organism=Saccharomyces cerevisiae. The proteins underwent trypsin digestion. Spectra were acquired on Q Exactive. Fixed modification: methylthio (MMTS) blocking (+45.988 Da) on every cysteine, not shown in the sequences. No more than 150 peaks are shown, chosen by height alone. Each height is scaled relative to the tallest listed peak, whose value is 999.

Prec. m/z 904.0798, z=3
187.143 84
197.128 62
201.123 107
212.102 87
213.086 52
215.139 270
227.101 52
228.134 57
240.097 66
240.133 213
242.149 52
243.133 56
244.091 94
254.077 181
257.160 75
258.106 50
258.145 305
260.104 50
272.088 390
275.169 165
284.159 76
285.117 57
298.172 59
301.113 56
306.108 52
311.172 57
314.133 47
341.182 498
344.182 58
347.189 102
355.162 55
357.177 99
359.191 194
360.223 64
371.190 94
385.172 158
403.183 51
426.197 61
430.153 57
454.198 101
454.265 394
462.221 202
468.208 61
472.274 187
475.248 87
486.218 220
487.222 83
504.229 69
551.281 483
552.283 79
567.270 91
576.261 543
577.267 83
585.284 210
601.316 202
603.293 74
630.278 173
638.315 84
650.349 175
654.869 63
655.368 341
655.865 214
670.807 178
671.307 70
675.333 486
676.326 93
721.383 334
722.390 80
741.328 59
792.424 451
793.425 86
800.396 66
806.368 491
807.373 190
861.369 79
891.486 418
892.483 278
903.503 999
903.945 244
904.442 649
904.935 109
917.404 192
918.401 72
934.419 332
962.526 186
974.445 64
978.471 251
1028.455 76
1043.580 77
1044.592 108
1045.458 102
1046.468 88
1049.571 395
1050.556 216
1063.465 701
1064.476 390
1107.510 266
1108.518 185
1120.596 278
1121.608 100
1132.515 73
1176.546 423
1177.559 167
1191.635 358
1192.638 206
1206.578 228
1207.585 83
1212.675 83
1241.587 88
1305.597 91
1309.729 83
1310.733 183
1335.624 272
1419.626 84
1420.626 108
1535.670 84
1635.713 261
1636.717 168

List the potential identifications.
DSSITVAGSSGLSENEIEQMVNDAEK (prob. 99%)

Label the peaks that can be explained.
y3 (347.19), y4 (462.22), y5 (576.26), y6 (675.33), y7 (806.37), y8 (934.42), y9 (1063.47), y10 (1176.55), y11 (1305.60), y12 (1419.63), y14 (1635.71), b4 (403.18), b5 (504.23), b6 (603.29), y2-H2O (258.15), y8-NH3 (917.40), y9-H2O (1045.46), b3-H2O (272.09), b4-H2O (385.17), b5-H2O (486.22), b6-H2O (585.28), int VAG (228.13), int NDA (301.11), int NEI (357.18), int IEQ (371.19), int NDAE (430.15), b5-H2O isotope (487.22), y5 isotope (577.27), y7 isotope (807.37), y8-NH3 isotope (918.40), y9-H2O isotope (1046.47), y9 isotope (1064.48), y10 isotope (1177.56), y12 isotope (1420.63), y14 isotope (1636.72)

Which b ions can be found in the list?
b4, b5 and b6.

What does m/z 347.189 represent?
Ion: y3. m/z: 347.189. Corresponds to the last 3 residues (AEK), charge 1+.

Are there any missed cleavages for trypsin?
It has none.